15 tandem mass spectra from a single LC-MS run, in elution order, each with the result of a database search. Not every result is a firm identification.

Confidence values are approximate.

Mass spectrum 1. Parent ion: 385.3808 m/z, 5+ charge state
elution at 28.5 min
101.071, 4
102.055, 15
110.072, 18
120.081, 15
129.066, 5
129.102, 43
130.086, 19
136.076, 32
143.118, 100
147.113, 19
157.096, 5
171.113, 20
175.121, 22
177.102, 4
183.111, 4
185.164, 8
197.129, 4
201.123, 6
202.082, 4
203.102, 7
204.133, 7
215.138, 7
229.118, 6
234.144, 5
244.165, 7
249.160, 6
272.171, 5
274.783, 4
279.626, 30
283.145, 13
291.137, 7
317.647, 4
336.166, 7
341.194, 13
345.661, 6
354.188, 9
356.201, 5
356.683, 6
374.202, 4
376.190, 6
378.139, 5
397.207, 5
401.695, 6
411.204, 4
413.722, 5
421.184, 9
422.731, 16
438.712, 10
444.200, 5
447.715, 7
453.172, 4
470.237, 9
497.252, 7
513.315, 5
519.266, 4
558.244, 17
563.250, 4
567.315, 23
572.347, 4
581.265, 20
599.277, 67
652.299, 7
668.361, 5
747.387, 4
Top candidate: SNKN[Deamidated]GGNQEVEIAHC[Carbamidomethyl]HK - 70% or SNKNGGN[Deamidated]QEVEIAHC[Carbamidomethyl]HK - 10%
What each peak is (top candidate): Q immonium = 101.071, E immonium = 102.055, H immonium = 110.072, y(1)-H2O = 129.102, y(1)-NH3 = 130.086, y(1) = 147.113, b(2) = 202.082, y(4)^2 = 291.137, y(7)-H2O^2 = 438.712, y(3) = 444.200, y(7)^2 = 447.715, y(8)^2 = 497.252, y(4)-H2O = 563.250, y(4) = 581.265, y(5) = 652.299

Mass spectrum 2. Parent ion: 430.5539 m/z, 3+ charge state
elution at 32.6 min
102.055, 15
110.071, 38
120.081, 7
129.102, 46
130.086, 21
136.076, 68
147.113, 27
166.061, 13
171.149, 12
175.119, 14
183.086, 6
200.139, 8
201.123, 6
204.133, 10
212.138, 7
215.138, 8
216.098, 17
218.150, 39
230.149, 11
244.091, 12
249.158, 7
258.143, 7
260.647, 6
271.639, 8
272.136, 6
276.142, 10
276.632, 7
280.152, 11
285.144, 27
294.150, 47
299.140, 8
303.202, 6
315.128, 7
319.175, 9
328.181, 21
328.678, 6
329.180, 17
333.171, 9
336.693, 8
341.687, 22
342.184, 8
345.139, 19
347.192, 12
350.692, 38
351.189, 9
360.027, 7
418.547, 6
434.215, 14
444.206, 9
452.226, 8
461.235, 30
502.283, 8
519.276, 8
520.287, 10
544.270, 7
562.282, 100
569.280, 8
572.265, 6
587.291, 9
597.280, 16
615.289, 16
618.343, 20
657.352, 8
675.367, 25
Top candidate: [Formyl]-HKGTYLTNEAK - 65% or HK[Formyl]GTYLTNEAK - 20%
What each peak is (top candidate): E immonium = 102.055, H immonium = 110.071, y(1)-H2O = 129.102, y(1)-NH3 = 130.086, Y immonium = 136.076, y(1) = 147.113, b(1) = 166.061, y(2)-H2O = 200.139, y(2)-NH3 = 201.123, internal LT = 215.138, internal TN = 216.098, y(2) = 218.150, internal NE = 244.091, b(2)-H2O = 276.142, b(5)-H2O^2 = 299.140, internal NEA = 315.128, y(3)-H2O = 329.180, b(3)-H2O = 333.171, internal TNE = 345.139, y(3) = 347.192, b(4)-H2O = 434.215, y(4)-NH3 = 444.206, b(4) = 452.226, y(4) = 461.235, y(5)-H2O = 544.270, y(5) = 562.282, a(5) = 587.291, b(5)-H2O = 597.280, b(5) = 615.289, y(6)-H2O = 657.352, y(6) = 675.367

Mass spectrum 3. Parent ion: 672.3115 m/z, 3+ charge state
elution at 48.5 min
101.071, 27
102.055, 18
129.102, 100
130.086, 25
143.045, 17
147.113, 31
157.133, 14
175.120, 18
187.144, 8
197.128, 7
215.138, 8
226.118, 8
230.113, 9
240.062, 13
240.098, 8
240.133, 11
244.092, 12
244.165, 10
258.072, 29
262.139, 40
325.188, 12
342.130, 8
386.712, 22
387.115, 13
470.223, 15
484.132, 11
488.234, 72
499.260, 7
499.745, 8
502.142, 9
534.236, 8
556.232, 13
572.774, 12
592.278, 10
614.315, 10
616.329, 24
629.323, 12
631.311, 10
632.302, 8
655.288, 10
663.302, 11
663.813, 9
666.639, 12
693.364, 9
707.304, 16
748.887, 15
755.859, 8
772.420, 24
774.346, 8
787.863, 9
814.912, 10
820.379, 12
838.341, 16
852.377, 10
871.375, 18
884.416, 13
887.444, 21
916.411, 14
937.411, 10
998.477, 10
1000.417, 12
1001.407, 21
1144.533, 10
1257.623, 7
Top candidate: [Formyl]-NDEDQKIEQDGVKPEDK - 90%
Calculated monoisotopic mass: 2013.9127 Da | Matched intensity: 67%
What each peak is: Q immonium = 101.071, E immonium = 102.055, y(1)-H2O = 129.102, y(1)-NH3 = 130.086, b(1) = 143.045, y(1) = 147.113, b(2)-H2O = 240.062, internal DQ = 244.092, b(2) = 258.072, y(2) = 262.139, internal PED = 342.130, y(7)^2 = 386.712, b(3) = 387.115, y(4)-H2O = 470.223, b(4)-H2O = 484.132, y(4) = 488.234, y(9)-NH3^2 = 499.745, b(4) = 502.142, b(9)-NH3^2 = 556.232, y(10)^2 = 572.774, y(5) = 616.329, y(11)^2 = 629.323, p-NH3^3 = 666.639, y(12)^2 = 693.364, y(13)-NH3^2 = 748.887, y(7) = 772.420, y(14)^2 = 814.912, b(7) = 871.375, y(8) = 887.444, y(9)-NH3 = 998.477, b(8) = 1000.417, y(10) = 1144.533, y(11) = 1257.623

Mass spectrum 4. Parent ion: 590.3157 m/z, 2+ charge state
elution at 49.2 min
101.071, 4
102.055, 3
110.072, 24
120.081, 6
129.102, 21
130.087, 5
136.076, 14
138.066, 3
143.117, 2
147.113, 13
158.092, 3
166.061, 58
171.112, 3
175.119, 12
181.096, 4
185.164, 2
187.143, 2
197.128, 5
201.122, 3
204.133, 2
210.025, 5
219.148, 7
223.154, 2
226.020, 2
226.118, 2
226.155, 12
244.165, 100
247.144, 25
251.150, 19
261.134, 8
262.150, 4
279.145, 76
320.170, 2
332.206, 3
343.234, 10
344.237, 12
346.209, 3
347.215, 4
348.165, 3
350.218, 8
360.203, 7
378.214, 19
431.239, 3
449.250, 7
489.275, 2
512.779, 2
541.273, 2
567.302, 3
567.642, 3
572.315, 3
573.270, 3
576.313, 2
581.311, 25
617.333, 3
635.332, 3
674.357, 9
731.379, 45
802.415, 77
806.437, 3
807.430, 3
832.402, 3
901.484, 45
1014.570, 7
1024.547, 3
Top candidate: [Formyl]-HLVAGGGAGAVSR - 85%
Calculated monoisotopic mass: 1178.6156 Da | Matched intensity: 60%
What each peak is: H immonium = 110.072, a(1) = 138.066, internal VA-CO = 143.117, y(1)-NH3 = 158.092, b(1) = 166.061, internal VA = 171.112, y(1) = 175.119, a(2) = 251.150, b(2)-H2O = 261.134, y(2) = 262.150, b(2) = 279.145, a(3) = 350.218, b(3)-H2O = 360.203, b(3) = 378.214, b(4)-H2O = 431.239, b(4) = 449.250, y(5) = 489.275, p-H2O^2 = 581.311, y(7) = 617.333, y(8) = 674.357, y(9) = 731.379, y(10) = 802.415, y(11) = 901.484, y(12) = 1014.570

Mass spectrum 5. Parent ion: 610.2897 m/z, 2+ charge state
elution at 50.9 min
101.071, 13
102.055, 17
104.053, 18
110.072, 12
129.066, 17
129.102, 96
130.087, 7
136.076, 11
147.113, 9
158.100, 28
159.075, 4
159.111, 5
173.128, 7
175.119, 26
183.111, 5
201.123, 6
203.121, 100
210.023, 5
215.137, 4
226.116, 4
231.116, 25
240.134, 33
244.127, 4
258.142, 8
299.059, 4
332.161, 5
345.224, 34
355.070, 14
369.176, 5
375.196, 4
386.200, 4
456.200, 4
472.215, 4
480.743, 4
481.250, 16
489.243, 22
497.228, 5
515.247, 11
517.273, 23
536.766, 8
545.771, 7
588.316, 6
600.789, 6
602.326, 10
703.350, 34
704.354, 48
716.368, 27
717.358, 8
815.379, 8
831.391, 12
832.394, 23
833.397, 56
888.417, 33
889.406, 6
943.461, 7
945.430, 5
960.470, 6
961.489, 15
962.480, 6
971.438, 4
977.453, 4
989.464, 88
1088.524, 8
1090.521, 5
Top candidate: MVTGDNINT[Formyl]AR - 85%
Calculated monoisotopic mass: 1218.5663 Da | Matched intensity: 40%
What each peak is: M immonium = 104.053, y(1) = 175.119, a(2) = 203.121, b(2) = 231.116, internal VTG-H2O = 240.134, internal VTG = 258.142, b(3) = 332.161, y(3) = 375.196, y(4)-NH3 = 472.215, y(4) = 489.243, y(5) = 602.326, y(6) = 716.368, y(7) = 831.391, y(8) = 888.417, y(9)-H2O = 971.438, y(9) = 989.464, y(10) = 1088.524

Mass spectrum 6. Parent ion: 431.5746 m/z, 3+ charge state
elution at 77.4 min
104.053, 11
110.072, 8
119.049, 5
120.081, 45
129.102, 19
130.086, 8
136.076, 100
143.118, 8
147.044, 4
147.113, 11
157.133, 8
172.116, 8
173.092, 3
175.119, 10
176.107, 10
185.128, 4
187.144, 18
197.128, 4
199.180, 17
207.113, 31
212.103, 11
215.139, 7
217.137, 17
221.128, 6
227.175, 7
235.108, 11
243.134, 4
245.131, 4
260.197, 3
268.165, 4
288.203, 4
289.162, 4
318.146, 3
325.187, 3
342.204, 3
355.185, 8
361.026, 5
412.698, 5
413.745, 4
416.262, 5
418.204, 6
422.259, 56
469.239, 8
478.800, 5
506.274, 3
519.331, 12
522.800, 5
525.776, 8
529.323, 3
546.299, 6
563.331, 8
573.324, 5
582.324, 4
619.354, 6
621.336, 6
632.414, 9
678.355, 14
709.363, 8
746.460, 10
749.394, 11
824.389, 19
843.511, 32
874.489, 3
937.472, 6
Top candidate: FTGLS[Formyl]KEELLK - 35%
What each peak is: F immonium = 120.081, y(1)-H2O = 129.102, y(1)-NH3 = 130.086, y(1) = 147.113, y(3)^2 = 187.144, a(2) = 221.128, y(2) = 260.197, y(9)^2 = 522.800, y(10)^2 = 573.324, y(7) = 874.489

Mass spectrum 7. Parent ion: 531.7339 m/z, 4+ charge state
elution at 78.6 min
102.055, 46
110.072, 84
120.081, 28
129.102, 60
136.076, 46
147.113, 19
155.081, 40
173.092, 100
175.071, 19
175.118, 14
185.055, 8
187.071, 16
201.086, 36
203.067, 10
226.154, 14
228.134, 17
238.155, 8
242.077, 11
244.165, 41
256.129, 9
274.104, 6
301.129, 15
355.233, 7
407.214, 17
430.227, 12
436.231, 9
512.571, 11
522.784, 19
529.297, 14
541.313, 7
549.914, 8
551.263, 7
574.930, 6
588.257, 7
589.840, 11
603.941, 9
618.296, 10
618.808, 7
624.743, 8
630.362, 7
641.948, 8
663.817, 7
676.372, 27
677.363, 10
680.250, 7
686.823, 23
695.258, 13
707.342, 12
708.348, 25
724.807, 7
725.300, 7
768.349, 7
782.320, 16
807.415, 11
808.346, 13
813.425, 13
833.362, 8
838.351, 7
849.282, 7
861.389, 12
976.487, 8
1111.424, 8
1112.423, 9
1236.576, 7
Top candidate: AEDSGEYHC[Carbamidomethyl]VYHFVS[Formyl]APK - 85%
Calculated monoisotopic mass: 2122.9055 Da | Matched intensity: 65%
What each peak is: E immonium = 102.055, H immonium = 110.072, F immonium = 120.081, y(1)-H2O = 129.102, Y immonium = 136.076, y(1) = 147.113, a(2) = 173.092, internal DS-CO = 175.071, internal DS-H2O = 185.055, internal GE = 187.071, b(2) = 201.086, internal DS = 203.067, y(2)-H2O = 226.154, y(2) = 244.165, internal SGE = 274.104, internal YH = 301.129, y(7)^2 = 407.214, y(4) = 430.227, y(12)^3 = 512.571, y(5) = 529.297, y(10)^2 = 618.296, y(16)^3 = 641.948, y(6) = 676.372, y(11)^2 = 686.823, y(12)^2 = 768.349, y(7) = 813.425, y(14)^2 = 861.389, y(8) = 976.487

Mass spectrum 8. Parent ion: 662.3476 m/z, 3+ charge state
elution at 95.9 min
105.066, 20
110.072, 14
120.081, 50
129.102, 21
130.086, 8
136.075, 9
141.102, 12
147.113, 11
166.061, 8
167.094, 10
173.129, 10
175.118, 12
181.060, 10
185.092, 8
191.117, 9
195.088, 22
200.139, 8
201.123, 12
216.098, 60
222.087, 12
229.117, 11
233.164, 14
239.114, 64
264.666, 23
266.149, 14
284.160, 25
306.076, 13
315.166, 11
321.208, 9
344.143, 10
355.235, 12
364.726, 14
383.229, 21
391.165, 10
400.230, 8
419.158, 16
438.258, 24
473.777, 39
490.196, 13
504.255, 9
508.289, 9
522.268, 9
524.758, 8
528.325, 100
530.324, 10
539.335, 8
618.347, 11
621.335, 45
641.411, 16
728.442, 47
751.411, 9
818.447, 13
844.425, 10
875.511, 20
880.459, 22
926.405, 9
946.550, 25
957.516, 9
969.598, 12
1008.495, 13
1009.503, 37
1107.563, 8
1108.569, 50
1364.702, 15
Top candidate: THPSVVPGC[Trioxidation]IAFSLPQRK - 85%
Calculated monoisotopic mass: 1984.0200 Da | Matched intensity: 59%
What each peak is: H immonium = 110.072, F immonium = 120.081, y(1)-H2O = 129.102, y(1)-NH3 = 130.086, y(1) = 147.113, internal SL-CO = 173.129, internal PS = 185.092, internal SL = 201.123, b(2) = 239.114, y(4)^2 = 264.666, internal PSV-H2O = 266.149, internal PSV = 284.160, internal PGC[Trioxidation] = 306.076, y(5)^2 = 321.208, y(6)^2 = 364.726, internal PSVV = 383.229, internal PGC[Trioxidation]I = 419.158, y(7)^2 = 438.258, y(8)^2 = 473.777, internal PGC[Trioxidation]IA = 490.196, b(5)-H2O = 504.255, b(5) = 522.268, y(4) = 528.325, y(9)^2 = 530.324, b(6) = 621.335, y(5) = 641.411, y(6) = 728.442, y(7) = 875.511, b(9) = 926.405, y(8) = 946.550, y(12) = 1364.702

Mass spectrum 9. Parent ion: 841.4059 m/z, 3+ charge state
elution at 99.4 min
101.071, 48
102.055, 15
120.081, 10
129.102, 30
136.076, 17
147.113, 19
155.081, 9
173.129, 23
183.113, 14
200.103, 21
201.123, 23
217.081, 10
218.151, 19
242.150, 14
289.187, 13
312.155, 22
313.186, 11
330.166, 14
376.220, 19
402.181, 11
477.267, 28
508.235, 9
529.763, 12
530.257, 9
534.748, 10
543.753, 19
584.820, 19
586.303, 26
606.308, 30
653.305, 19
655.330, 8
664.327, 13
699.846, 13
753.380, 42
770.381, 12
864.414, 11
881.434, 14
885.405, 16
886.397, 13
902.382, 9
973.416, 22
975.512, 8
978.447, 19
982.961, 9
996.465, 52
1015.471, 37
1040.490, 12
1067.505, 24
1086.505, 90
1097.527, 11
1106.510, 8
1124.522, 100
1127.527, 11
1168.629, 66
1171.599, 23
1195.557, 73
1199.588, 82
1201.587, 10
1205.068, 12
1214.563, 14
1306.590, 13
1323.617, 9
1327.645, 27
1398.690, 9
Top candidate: LSELDDRADALQAGAS[Formyl]QFETSAAK - 90%
Calculated monoisotopic mass: 2521.1932 Da | Matched intensity: 80%
What each peak is: Q immonium = 101.071, E immonium = 102.055, F immonium = 120.081, y(1)-H2O = 129.102, y(1) = 147.113, a(2) = 173.129, b(2)-H2O = 183.113, internal QA = 200.103, b(2) = 201.123, internal SE = 217.081, y(2) = 218.151, internal LQ = 242.150, y(3) = 289.187, b(3)-H2O = 312.155, internal ALQ = 313.186, b(3) = 330.166, y(4) = 376.220, y(5) = 477.267, b(9)^2 = 508.235, b(10)-H2O^2 = 534.748, b(10)^2 = 543.753, y(6) = 606.308, y(13)-H2O^2 = 653.305, b(12)-H2O^2 = 655.330, b(12)^2 = 664.327, b(13)^2 = 699.846, y(7) = 753.380, y(8)-NH3 = 864.414, y(8) = 881.434, y(9)-H2O = 978.447, y(19)^2 = 982.961, y(9) = 996.465, b(9) = 1015.471, y(20)^2 = 1040.490, y(10) = 1067.505, b(10) = 1086.505, y(11)-H2O = 1106.510, y(11) = 1124.522, a(11) = 1171.599, y(12) = 1195.557, b(11) = 1199.588, y(23)^2 = 1205.068, y(13)-NH3 = 1306.590, y(13) = 1323.617, b(12) = 1327.645, b(13) = 1398.690

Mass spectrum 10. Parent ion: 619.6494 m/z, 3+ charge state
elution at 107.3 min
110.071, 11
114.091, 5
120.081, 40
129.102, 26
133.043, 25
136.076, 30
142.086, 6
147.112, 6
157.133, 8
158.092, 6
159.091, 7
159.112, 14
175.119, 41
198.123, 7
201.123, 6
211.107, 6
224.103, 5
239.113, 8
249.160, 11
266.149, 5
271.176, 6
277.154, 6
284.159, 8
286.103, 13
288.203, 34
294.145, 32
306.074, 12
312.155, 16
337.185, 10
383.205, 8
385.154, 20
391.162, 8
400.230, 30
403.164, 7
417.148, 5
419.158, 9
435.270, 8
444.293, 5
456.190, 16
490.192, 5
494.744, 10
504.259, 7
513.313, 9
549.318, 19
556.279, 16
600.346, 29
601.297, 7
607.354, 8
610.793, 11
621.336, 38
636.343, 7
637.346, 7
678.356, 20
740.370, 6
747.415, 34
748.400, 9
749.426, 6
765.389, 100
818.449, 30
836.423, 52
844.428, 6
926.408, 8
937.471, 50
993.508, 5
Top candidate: THPSVVPGC[Trioxidation]IAFSLPQR - 85%
Calculated monoisotopic mass: 1855.9251 Da | Matched intensity: 33%
What each peak is: H immonium = 110.071, F immonium = 120.081, y(1)-NH3 = 158.092, y(1) = 175.119, b(2) = 239.113, internal PSV-H2O = 266.149, internal PSV = 284.159, internal PGC[Trioxidation] = 306.074, y(3)-NH3 = 383.205, y(3) = 400.230, internal PGC[Trioxidation]I = 419.158, internal PGC[Trioxidation]IA = 490.192, b(5)-H2O = 504.259, y(4) = 513.313, y(5) = 600.346, b(6) = 621.336, y(6) = 747.415, y(7) = 818.449, b(9) = 926.408

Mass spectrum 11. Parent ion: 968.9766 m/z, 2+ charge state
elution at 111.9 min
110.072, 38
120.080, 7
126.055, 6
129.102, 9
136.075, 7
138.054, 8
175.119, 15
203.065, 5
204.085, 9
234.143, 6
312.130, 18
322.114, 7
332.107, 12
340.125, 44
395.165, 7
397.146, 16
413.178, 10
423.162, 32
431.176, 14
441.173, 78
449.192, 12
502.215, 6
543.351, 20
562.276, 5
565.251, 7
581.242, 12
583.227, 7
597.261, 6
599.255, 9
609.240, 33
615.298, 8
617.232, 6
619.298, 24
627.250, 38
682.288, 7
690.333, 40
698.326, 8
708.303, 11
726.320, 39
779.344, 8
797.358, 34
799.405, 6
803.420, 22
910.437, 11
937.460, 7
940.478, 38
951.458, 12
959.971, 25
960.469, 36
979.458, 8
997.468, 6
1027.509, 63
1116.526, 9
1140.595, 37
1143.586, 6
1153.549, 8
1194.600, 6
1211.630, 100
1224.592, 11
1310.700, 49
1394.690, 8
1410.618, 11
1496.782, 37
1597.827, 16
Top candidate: [Formyl]-SSHTWVALSHIAGLC[Carbamidomethyl]NR - 75% or S[Formyl]SHTWVALSHIAGLC[Carbamidomethyl]NR - 5% or SS[Formyl]HTWVALSHIAGLC[Carbamidomethyl]NR - 5%
What each peak is (top candidate): H immonium = 110.072, y(1) = 175.119, b(2) = 203.065, a(3) = 312.130, b(3)-H2O = 322.114, b(3) = 340.125, a(4) = 413.178, b(4)-H2O = 423.162, b(4) = 441.173, y(3) = 449.192, y(4) = 562.276, a(5) = 599.255, b(5)-H2O = 609.240, y(5) = 619.298, b(5) = 627.250, y(6) = 690.333, a(6) = 698.326, b(6)-H2O = 708.303, b(6) = 726.320, b(7)-H2O = 779.344, b(7) = 797.358, y(7) = 803.420, b(8) = 910.437, y(8) = 940.478, p-H2O^2 = 959.971, p-NH3^2 = 960.469, b(9)-H2O = 979.458, b(9) = 997.468, y(9) = 1027.509, b(10)-H2O = 1116.526, y(10) = 1140.595, y(11)-NH3 = 1194.600, y(11) = 1211.630, y(12) = 1310.700, y(13) = 1496.782, y(14) = 1597.827

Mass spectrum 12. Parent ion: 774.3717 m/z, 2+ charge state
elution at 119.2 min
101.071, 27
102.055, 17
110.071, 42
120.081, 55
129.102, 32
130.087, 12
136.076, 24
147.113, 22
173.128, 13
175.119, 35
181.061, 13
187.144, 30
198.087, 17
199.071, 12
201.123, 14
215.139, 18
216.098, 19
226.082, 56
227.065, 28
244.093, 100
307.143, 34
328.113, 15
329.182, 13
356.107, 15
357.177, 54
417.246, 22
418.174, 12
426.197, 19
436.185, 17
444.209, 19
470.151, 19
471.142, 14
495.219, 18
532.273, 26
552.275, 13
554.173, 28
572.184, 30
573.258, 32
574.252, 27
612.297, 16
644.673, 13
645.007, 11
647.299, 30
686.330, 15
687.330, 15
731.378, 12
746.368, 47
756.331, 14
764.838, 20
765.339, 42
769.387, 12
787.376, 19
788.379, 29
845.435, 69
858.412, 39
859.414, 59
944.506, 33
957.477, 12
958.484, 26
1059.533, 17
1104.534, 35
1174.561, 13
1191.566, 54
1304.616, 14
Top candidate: [Formyl]-SQLSC[Carbamidomethyl]VVVDDIER - 80% or S[Formyl]QLSC[Carbamidomethyl]VVVDDIER - 5%
What each peak is (top candidate): Q immonium = 101.071, E immonium = 102.055, internal LS-CO = 173.128, y(1) = 175.119, internal LS = 201.123, a(2) = 216.098, b(2)-H2O = 226.082, b(2)-NH3 = 227.065, b(2) = 244.093, a(3) = 329.182, b(3) = 357.177, y(3) = 417.246, b(4)-H2O = 426.197, b(4) = 444.209, y(4) = 532.273, y(5) = 647.299, y(6) = 746.368, y(7) = 845.435, y(8) = 944.506, y(9) = 1104.534, y(10) = 1191.566

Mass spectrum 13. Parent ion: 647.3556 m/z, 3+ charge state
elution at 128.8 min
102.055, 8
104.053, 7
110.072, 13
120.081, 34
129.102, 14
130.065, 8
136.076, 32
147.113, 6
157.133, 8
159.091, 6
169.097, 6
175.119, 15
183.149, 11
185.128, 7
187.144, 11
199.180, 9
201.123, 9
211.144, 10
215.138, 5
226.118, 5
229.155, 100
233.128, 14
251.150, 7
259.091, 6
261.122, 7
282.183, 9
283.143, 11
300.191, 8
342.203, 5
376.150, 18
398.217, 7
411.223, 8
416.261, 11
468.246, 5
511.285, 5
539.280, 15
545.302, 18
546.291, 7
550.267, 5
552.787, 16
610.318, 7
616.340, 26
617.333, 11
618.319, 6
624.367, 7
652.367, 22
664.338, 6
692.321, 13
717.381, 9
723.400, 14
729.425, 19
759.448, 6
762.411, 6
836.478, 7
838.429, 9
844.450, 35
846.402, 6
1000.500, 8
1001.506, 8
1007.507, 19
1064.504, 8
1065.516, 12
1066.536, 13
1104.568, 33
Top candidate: IAPLAEGALPYN[Deamidated]LAELQR - 99%
Calculated monoisotopic mass: 1939.0415 Da | Matched intensity: 43%
What each peak is: E immonium = 102.055, Y immonium = 136.076, a(2) = 157.133, y(1) = 175.119, b(2) = 185.128, b(3) = 282.183, internal PYN[Deamidated] = 376.150, internal PLAE = 411.223, y(3) = 416.261, internal PLAEG = 468.246, internal PLAEGA = 539.280, y(4) = 545.302, y(9)^2 = 552.787, y(5) = 616.340, a(7) = 624.367, b(7) = 652.367, b(8) = 723.400, y(6) = 729.425, b(9) = 836.478, y(7) = 844.450, y(8) = 1007.507, y(9) = 1104.568

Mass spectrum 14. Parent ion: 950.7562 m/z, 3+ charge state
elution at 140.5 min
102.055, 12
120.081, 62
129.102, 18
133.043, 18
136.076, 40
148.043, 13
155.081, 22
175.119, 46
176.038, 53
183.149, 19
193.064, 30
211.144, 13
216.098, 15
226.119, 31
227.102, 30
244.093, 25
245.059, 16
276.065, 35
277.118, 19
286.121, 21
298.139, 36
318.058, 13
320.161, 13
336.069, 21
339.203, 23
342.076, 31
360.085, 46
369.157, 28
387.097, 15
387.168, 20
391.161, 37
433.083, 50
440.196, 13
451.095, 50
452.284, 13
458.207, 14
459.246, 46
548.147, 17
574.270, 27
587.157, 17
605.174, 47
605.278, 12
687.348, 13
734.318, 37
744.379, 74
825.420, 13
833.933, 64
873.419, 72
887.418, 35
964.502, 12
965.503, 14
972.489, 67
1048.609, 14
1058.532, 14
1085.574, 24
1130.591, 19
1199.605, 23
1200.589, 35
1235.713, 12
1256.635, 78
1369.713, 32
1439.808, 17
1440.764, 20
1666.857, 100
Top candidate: [Formyl]-M[Oxidation]C[Carbamidomethyl]DPGMTAFEPEALGNLVEGLDFHR - 90%
Calculated monoisotopic mass: 2849.2459 Da | Matched intensity: 70%
What each peak is: E immonium = 102.055, F immonium = 120.081, C(cam) immonium = 133.043, a(1) = 148.043, internal PG = 155.081, y(1) = 175.119, b(1) = 176.038, internal EP = 227.102, internal C[Carbamidomethyl]D = 276.065, internal FE = 277.118, internal PGM = 286.121, internal PEA = 298.139, b(2)-H2O = 318.058, internal TAF = 320.161, b(2) = 336.069, b(3)-CH4SO = 387.097, internal PGMT = 387.168, b(3)-H2O = 433.083, b(3) = 451.095, internal PGMTA = 458.207, y(3) = 459.246, b(4) = 548.147, y(4) = 574.270, b(5)-H2O = 587.157, b(5) = 605.174, internal PGMTAF = 605.278, y(5) = 687.348, y(6) = 744.379, y(15)-NH3^2 = 825.420, y(15)^2 = 833.933, y(7) = 873.419, y(8) = 972.489, y(9) = 1085.574, y(10) = 1199.605, y(22)^2 = 1200.589, y(11) = 1256.635, y(12) = 1369.713, y(13) = 1440.764, y(15) = 1666.857

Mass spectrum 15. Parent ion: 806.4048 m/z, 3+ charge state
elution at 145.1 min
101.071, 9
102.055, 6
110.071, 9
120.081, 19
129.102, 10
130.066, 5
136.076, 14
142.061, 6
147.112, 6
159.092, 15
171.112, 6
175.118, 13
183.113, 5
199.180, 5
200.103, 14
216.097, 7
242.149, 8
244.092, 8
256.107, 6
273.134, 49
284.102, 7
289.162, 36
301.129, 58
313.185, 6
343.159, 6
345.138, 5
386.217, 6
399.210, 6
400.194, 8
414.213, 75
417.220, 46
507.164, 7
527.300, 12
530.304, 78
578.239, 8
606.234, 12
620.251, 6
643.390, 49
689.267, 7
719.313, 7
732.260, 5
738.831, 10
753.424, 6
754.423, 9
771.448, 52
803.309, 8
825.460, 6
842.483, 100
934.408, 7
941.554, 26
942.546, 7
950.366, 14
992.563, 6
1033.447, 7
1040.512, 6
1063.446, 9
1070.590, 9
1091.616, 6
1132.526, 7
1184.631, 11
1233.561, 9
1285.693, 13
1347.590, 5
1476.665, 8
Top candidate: NWLLFAC[Trioxidation]HVTNEVAQLIQGGR - 85%
Calculated monoisotopic mass: 2416.1958 Da | Matched intensity: 83%
What each peak is: Q immonium = 101.071, E immonium = 102.055, H immonium = 110.071, F immonium = 120.081, W immonium = 159.092, internal VA = 171.112, y(1) = 175.118, internal AQ = 200.103, internal TN = 216.097, internal QL = 242.149, internal NE = 244.092, a(2) = 273.134, b(2)-NH3 = 284.102, y(3) = 289.162, b(2) = 301.129, internal AQL = 313.185, internal NEV = 343.159, internal TNE = 345.138, a(3) = 386.217, y(4)-H2O = 399.210, y(4)-NH3 = 400.194, b(3) = 414.213, y(4) = 417.220, internal FAC[Trioxidation]H = 507.164, b(4) = 527.300, y(5) = 530.304, y(6) = 643.390, b(12)^2 = 738.831, y(7)-NH3 = 754.423, y(7) = 771.448, y(8)-NH3 = 825.460, y(8) = 842.483, y(9) = 941.554, b(8) = 1033.447, y(10) = 1070.590, b(9) = 1132.526, y(11) = 1184.631, b(10) = 1233.561, y(12) = 1285.693, b(11) = 1347.590, b(12) = 1476.665

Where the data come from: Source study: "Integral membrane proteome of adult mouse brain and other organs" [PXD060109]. The sample under study is from Mus musculus. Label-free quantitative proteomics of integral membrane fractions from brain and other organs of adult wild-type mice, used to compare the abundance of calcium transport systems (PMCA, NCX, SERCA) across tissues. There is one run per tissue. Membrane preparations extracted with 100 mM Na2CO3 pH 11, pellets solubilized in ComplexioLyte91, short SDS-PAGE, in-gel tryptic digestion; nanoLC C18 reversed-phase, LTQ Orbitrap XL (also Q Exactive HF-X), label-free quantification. Experimental condition: genotype: wild type; material: forebrain; extract: integral membrane fraction (carbonate-extracted); time: adult. Protein cleavage by trypsin.